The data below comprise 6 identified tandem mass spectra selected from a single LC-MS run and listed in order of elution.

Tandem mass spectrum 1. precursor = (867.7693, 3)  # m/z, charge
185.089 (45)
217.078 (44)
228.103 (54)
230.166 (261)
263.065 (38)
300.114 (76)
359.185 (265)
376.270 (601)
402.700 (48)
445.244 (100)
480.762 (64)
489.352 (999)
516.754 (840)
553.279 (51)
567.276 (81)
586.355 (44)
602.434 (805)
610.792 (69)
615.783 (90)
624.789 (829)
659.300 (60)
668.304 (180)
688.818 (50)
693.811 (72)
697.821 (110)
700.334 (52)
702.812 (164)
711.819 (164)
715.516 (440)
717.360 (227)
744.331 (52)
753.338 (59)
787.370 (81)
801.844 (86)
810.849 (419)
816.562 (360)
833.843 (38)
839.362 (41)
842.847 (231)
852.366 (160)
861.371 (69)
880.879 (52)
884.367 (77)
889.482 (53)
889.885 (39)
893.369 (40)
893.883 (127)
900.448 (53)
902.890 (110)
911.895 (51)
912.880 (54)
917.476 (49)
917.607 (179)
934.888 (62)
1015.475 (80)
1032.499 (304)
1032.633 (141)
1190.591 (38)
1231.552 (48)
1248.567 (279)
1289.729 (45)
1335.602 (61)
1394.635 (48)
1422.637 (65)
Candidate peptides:
* (+229.16)-ERSDSLDTDSSM(+15.99)DTTLILK(+229.16) (confident)
Elemental formula: C102[13C]8H187N25[15N]2O42S
Theoretical neutral mass: 2600.3257 Da
Cleavages seen: 15 of 18
Measured neutral mass: 2600.286 Da
Stretches of unproven order: E1-D4
Identified fragments: 217.078 [int(DT)], 230.166 [whole tag], 263.065 [int(M(+15.99)D)], 359.185 [b4++], 376.270 [y1], 402.700 [b5++], 489.352 [y2], 516.754 [b7++], 567.276 [b8++], 602.434 [y3], 615.783 [b9-H2O++], 624.789 [b9++], 659.300 [b10-H2O++], 668.304 [b10++], 700.334 [b4-NH3], 702.812 [b11-H2O++], 711.819 [b11++], 715.516 [y4], 717.360 [b4], 787.370 [b5-NH3], 816.562 [y5], 833.843 [b13-H2O++], 842.847 [b13++], 884.367 [b14-H2O++], 889.482 [a6], 893.369 [b14++], 900.448 [b6-NH3], 917.476 [b6], 917.607 [y6], 934.888 [b15-H2O++], 1015.475 [b7-NH3], 1032.499 [b7], 1032.633 [y7], 1231.552 [b9-NH3], 1248.567 [b9], 1289.729 [y10-CH4SO], 1335.602 [b10], 1394.635 [a11], 1422.637 [b11]

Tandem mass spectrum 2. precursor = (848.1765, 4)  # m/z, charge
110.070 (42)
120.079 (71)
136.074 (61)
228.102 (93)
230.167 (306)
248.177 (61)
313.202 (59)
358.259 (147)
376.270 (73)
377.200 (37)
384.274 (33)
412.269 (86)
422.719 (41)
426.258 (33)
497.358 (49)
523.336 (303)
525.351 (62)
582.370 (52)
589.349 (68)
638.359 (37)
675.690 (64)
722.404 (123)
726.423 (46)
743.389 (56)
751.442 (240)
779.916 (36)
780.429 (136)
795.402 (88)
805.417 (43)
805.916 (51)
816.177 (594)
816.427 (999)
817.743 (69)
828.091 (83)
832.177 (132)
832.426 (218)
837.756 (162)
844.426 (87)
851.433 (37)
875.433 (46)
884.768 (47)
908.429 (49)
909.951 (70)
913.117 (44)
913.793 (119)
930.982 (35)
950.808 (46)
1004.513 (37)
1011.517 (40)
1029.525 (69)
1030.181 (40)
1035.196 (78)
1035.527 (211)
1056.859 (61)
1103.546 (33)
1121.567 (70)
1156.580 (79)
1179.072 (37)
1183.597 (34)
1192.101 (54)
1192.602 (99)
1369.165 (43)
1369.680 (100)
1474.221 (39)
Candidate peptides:
* (+229.16)-M(+15.99)VIGM(+15.99)DVAASEFYRDGK(+229.16)YDLDFK(+229.16) (confident)
Elemental formula: C144[13C]12H240N31[15N]3O45S2
Theoretical neutral mass: 3388.7292 Da
Cleavages seen: 13 of 22
Measured neutral mass: 3388.677 Da
Stretches of unproven order: V2-I3, G4-D6, A9-E11, F12-R14, G16-K17, Y18-D19
Identified fragments: 120.079 [immonium F], 136.074 [immonium Y], 230.167 [whole tag], 358.259 [y1-H2O], 376.270 [y1], 377.200 [b1], 412.269 [b2-CH4SO], 523.336 [y2], 525.351 [b3-CH4SO], 582.370 [b4-CH4SO], 589.349 [b3], 638.359 [y3], 675.690 [y12+++], 722.404 [y8++], 751.442 [y4], 779.916 [y9++], 828.091 [y17+++], 832.177 [prec-CH4SO++++], 832.426 [prec-CH4SO++++ iso1], 844.426 [b6-CH4SO], 908.429 [b6], 930.982 [y11-NH3++], 1004.513 [y12-NH3++], 1011.517 [y6-H2O], 1029.525 [y6], 1156.580 [y15++], 1183.597 [y16-NH3++], 1192.101 [y16++], 1192.602 [y16++ iso1]

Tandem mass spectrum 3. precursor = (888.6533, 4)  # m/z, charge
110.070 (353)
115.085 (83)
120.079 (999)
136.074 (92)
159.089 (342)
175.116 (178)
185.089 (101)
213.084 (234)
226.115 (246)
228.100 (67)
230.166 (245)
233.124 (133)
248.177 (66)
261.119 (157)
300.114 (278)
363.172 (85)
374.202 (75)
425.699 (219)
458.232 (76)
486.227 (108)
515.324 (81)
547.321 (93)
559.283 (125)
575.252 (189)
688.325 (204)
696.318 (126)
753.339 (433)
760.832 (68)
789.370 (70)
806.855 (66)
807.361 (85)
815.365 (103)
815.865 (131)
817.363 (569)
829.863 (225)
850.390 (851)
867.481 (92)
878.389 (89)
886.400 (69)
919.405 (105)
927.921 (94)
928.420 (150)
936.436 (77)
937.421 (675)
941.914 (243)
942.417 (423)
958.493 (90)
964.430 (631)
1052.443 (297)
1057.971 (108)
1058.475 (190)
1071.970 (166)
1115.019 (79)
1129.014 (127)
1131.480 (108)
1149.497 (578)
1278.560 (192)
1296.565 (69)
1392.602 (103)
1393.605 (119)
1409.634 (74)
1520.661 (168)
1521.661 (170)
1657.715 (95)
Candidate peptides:
* (+229.16)-EAEEEFWQNQHPQPYIFPDSPGGTSFER (confident)
Elemental formula: C158[13C]4H224N39[15N]O51
Theoretical neutral mass: 3550.6269 Da
Cleavages seen: 19 of 27
Measured neutral mass: 3550.584 Da
Stretches of unproven order: E1-E3, W7-Q8, P12-Q13, P14-Y15, G23-S25, F26-E27
Identified fragments: 110.070 [immonium H], 120.079 [immonium F], 136.074 [immonium Y], 159.089 [immonium W], 175.116 [y1], 185.089 [int(SP)], 213.084 [int(PD)], 226.115 [y3++], 230.166 [whole tag], 261.119 [y4-NH3++], 300.114 [int(PDS)], 363.172 [int(QHP)], 374.202 [int(PYI)], 425.699 [y8++], 486.227 [int(PQPY)], 559.283 [b3], 575.252 [y11++], 688.325 [b4], 696.318 [y6], 753.339 [y7], 789.370 [a5], 817.363 [b5], 850.390 [y8], 919.405 [y9-H2O], 936.436 [a6], 937.421 [y9], 941.914 [b13++], 942.417 [b13++ iso1], 964.430 [b6], 1052.443 [y10], 1071.970 [b15++], 1131.480 [y11-H2O], 1149.497 [y11], 1278.560 [b8], 1296.565 [y12], 1392.602 [b9], 1393.605 [b9 iso1], 1409.634 [y13], 1520.661 [b10], 1521.661 [b10 iso1], 1657.715 [b11]

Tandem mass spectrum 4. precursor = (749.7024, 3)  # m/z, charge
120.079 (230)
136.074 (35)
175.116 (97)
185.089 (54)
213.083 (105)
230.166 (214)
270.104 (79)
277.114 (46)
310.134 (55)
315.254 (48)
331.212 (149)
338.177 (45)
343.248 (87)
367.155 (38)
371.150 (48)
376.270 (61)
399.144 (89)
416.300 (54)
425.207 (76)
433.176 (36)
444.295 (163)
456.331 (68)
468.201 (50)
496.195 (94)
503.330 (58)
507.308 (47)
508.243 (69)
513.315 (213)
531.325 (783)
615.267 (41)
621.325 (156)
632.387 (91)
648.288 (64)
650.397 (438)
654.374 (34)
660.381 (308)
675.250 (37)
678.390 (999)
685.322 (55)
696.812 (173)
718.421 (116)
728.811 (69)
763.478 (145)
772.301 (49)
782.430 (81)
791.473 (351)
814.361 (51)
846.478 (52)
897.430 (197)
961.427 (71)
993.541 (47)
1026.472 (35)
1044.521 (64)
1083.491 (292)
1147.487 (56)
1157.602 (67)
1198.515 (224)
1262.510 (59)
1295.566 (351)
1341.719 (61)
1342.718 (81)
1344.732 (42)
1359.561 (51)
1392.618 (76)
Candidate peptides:
* (+229.16)-TISFIPPDGEFELM(+15.99)SYR (confident)
Elemental formula: C100[13C]4H156N21[15N]O31S
Theoretical neutral mass: 2246.1132 Da
Cleavages seen: 14 of 16
Measured neutral mass: 2246.085 Da
Stretches of unproven order: G9-E10, L13-M14
Identified fragments: 120.079 [immonium F], 136.074 [immonium Y], 175.116 [y1], 185.089 [int(PD-CO)], 213.083 [int(PD)], 230.166 [whole tag], 270.104 [int(PDG)], 277.114 [int(EF)], 310.134 [int(PPD)], 331.212 [b1], 338.177 [y2], 367.155 [int(PPDG)], 399.144 [int(PDGE)], 416.300 [a2], 425.207 [y3], 444.295 [b2], 496.195 [int(PPDGE)], 503.330 [a3], 508.243 [y4-CH4SO], 513.315 [b3-H2O], 531.325 [b3], 621.325 [y5-CH4SO], 650.397 [a4], 660.381 [b4-H2O], 675.250 [int(PDGEFE)], 678.390 [b4], 685.322 [y5], 696.812 [y12-CH4SO++], 728.811 [y12++], 763.478 [a5], 791.473 [b5], 814.361 [y6], 897.430 [y7-CH4SO], 961.427 [y7], 1026.472 [y8-CH4SO], 1083.491 [y9-CH4SO], 1147.487 [y9], 1198.515 [y10-CH4SO], 1262.510 [y10], 1295.566 [y11-CH4SO], 1359.561 [y11], 1392.618 [y12-CH4SO]

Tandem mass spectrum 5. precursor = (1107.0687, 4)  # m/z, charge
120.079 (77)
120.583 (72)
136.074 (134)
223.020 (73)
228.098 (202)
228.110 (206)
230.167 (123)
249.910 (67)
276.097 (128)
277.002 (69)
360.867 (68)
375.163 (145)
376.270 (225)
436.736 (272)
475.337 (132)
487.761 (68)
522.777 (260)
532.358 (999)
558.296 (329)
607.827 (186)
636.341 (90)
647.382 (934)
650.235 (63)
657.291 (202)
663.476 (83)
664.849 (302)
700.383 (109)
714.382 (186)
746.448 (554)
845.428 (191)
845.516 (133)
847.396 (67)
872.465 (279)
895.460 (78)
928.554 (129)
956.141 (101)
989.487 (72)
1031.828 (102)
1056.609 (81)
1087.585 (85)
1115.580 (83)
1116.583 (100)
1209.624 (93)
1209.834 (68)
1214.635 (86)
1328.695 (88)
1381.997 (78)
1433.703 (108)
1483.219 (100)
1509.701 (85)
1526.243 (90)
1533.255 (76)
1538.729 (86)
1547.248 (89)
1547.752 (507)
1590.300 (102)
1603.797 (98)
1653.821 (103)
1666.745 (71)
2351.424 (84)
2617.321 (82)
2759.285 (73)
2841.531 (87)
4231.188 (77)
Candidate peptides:
* (+229.16)-RGTGGVDTAAVGGVFDVSNADRLGFSEVELVQM(+15.99)VVDGVK(+229.16) (probable)
Elemental formula: C186[13C]8H316N50[15N]2O63S
Theoretical neutral mass: 4424.3052 Da
Cleavages seen: 16 of 38
Measured neutral mass: 4424.246 Da
Stretches of unproven order: R1-D7, T8-A9, F15-D16, V17-E29, V31-M33
Identified fragments: 120.079 [immonium F], 230.167 [whole tag], 276.097 [int(QM(+15.99))], 375.163 [int(VQM(+15.99))], 376.270 [y1], 436.736 [b7++], 475.337 [y2], 522.777 [b9++], 532.358 [y3], 558.296 [b10++], 607.827 [b11++], 636.341 [b12++], 647.382 [y4], 664.849 [b13++], 714.382 [b14++], 746.448 [y5], 845.428 [b16++], 845.516 [y6], 872.465 [b7], 928.554 [y7-CH4SO], 1031.828 [b29+++], 1056.609 [y8-CH4SO], 1087.585 [a10], 1115.580 [b10], 1116.583 [b10 iso1], 1209.624 [y20-H2O++], 1328.695 [b13], 1538.729 [b29-NH3++], 1547.248 [b29++], 1603.797 [b30++]

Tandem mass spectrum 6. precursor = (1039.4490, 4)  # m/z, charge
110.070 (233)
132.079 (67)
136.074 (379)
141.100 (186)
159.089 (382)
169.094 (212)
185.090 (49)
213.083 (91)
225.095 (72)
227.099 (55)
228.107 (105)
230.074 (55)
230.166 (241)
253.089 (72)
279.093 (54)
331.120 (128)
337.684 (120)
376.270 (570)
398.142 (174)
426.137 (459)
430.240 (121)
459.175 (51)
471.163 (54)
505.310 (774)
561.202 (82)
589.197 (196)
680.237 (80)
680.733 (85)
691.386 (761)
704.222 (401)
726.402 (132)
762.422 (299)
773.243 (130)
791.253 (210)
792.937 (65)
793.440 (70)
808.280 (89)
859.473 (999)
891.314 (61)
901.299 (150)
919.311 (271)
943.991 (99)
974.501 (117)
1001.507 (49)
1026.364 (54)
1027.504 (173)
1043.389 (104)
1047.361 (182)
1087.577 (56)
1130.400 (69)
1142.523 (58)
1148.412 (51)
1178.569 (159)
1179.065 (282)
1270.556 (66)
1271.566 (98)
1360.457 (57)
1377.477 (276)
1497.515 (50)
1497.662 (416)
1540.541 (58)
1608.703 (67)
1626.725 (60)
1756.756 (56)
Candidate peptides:
* (+42.01)-MDHYDSQQTNDYMQPEEDWDRDLLLDPAWEK(+229.16) (confident)
Elemental formula: C178[13C]4H261N44[15N]O63S2
Theoretical neutral mass: 4153.8149 Da
Cleavages seen: 18 of 30
Measured neutral mass: 4153.767 Da
Stretches of unproven order: M1-H3, N10-D11, M13-Q14, P15-D20, R21-L24
Identified fragments: 110.070 [immonium H], 136.074 [immonium Y], 141.100 [int(PA-CO)], 159.089 [immonium W], 169.094 [int(PA)], 185.090 [int(DP-CO)], 213.083 [int(DP)], 225.095 [int(DH-CO)], 227.099 [int(PE)], 230.074 [int(ND)], 230.166 [whole tag], 253.089 [int(DH)], 279.093 [int(YD)], 331.120 [int(DSQ)], 337.684 [y3-NH3++], 376.270 [y1], 398.142 [a3], 426.137 [b3], 430.240 [y5++], 459.175 [int(DSQQ)], 471.163 [int(PEED)], 505.310 [y2], 561.202 [a4], 589.197 [b4], 680.237 [b11-H2O++], 680.733 [b11-NH3++], 691.386 [y3], 704.222 [b5], 762.422 [y4], 773.243 [b6-H2O], 791.253 [b6], 792.937 [y11++], 793.440 [y11++ iso1], 859.473 [y5], 891.314 [b14-H2O++], 901.299 [b7-H2O], 919.311 [b7], 974.501 [y6], 1047.361 [b8], 1087.577 [y7], 1130.400 [b9-H2O], 1148.412 [b9], 1178.569 [y17++], 1179.065 [y17++ iso1], 1360.457 [b11-NH3], 1377.477 [b11], 1540.541 [b12]

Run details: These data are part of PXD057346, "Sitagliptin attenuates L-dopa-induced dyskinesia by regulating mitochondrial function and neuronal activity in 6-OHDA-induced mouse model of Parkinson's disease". The specimen is from Mus musculus. Sample details: run type: fraction series; material: striatum; mixed conditions: vehicle + L-dopa and sitagliptin + L-dopa; fraction: fraction 05. The digestion used trypsin. The instrument in this experiment was Orbitrap Exploris 240; ions were fragmented by HCD.